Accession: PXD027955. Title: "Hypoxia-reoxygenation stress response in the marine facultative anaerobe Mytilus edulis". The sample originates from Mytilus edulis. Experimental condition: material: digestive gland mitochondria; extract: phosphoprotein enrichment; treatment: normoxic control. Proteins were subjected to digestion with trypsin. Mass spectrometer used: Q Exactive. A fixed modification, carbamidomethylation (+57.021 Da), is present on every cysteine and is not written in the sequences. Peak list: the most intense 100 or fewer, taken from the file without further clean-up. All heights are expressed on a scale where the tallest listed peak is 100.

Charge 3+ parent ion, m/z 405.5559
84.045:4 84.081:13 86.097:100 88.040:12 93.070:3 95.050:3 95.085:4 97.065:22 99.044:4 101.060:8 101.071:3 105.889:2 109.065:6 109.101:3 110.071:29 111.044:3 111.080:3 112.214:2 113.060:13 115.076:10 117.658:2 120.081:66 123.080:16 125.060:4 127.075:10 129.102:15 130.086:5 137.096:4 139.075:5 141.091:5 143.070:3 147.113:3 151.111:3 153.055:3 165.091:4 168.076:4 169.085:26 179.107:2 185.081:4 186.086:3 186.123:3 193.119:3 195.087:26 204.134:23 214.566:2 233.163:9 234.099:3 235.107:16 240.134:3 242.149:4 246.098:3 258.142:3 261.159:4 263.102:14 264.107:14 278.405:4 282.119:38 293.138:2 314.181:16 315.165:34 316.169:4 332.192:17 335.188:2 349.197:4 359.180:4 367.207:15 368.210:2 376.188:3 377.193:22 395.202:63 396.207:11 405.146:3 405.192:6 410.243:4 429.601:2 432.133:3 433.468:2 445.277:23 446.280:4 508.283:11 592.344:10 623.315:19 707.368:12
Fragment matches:
86.097,L/I immonium
120.081,F immonium
395.202,b4
282.119,b3
315.165,y3-17
110.071,H immonium
195.087,b2
445.277,y4
204.134,y2
377.193,b4-18
623.315,b6
332.192,y3
235.107,internal-DF-28
314.181,y3-18
129.102,y1-18
367.207,a4
263.102,internal-DF
84.081,K-17 immonium
707.368,y6
88.040,D immonium
508.283,b5
396.207,b4 M+1
592.344,y5
233.163,internal-FL-28
130.086,y1-17
446.280,y4 M+1
316.169,y3-17 M+1
242.149,internal-LQ
261.159,internal-FL
84.045,Q-17 immonium
101.071,Q immonium
376.188,internal-LDF
147.113,y1
186.123,y2-18
186.086,internal-QG
368.210,a4 M+1
Candidate peptides:
1. HGSLLDFLQGK	confident
Mods: none; Elemental formula: C55H87N15O16; Mass error: +0.3 ppm; Matched intensity: 73%; Cleavages seen: 9 of 10; Protein's organism: Mytilus edulis; Observed mass: 1213.646 Da; Order not shown by the fragments: H1-G2